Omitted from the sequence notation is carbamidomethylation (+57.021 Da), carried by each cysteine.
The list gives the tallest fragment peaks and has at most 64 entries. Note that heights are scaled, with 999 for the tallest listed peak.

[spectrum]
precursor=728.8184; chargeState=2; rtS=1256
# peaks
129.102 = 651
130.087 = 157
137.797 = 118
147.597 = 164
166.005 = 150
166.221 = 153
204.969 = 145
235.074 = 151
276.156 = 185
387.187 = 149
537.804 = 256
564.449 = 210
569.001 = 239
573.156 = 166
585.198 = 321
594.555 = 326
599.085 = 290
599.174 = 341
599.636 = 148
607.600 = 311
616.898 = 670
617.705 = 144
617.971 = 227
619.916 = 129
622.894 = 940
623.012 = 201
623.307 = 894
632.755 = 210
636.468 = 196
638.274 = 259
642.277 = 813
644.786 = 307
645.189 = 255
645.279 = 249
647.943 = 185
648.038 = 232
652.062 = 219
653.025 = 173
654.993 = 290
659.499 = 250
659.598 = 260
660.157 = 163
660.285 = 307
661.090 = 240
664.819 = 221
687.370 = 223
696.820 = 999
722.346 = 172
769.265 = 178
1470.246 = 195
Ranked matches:
1. SM[Oxidation]EKENM[Oxidation]AVEEK, fairly high, 90%
PTMs: oxidation on M2 and oxidation on M7
Monoisotopic mass: 1455.6221 Da
Mass error: +0.1 ppm
Matched intensity: 17%
Bond coverage: 3 of 11
Organism: Mus musculus
Residues the ladder does not order: S1-M2, E3-N6, M7-E10, E11-K12
What each peak is: 276.156 y2 | 722.346 y6 | 235.074 b2 | 129.102 y1-H2O | 130.087 y1-NH3 | 387.187 y3-H2O | 696.820 parent-CH4SO(2+)

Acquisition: Derived from Mus musculus. Recorded for this sample: strain: Pkd1 flox/flox; Pax8rtTA; TetOCre; material: primary kidney cell culture; extract: anti-Anks3 immunoprecipitate, 75 kDa gel band. The enzyme used for digestion was trypsin. Spectrometer: Q Exactive Plus.